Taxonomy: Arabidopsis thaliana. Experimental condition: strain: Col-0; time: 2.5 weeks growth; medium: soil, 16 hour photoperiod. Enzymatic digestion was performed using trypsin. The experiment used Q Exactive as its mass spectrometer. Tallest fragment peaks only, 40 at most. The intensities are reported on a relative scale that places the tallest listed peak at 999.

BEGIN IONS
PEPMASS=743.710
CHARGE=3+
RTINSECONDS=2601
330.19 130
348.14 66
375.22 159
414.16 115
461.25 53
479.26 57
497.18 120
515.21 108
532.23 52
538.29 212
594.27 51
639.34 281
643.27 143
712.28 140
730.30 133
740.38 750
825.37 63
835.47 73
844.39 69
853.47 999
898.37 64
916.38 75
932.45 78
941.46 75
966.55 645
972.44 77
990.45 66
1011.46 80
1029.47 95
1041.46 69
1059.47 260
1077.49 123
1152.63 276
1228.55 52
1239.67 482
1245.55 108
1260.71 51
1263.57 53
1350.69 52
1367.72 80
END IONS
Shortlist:
#1 FSLPSDNTQSWLLTTYLDK [0.99]
Mods: none
Formula: C102H153N23O33
Intensity explained: 77%
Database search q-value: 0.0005
Peak assignments: y_3 = 375.22, internal PSDNT = 515.21, y_4 = 538.29, y_5 = 639.34, internal PSDNTQ = 643.27, y_6 = 740.38, b_8-H2O = 844.39, y_7 = 853.47, y_16-H2O++ = 932.45, y_16++ = 941.46, y_8 = 966.55, b_9-H2O = 972.44, b_9 = 990.45, b_10-H2O = 1059.47, b_10 = 1077.49, y_9 = 1152.63, y_10 = 1239.67, b_11-H2O = 1245.55, b_11 = 1263.57, y_11-NH3 = 1350.69, y_11 = 1367.72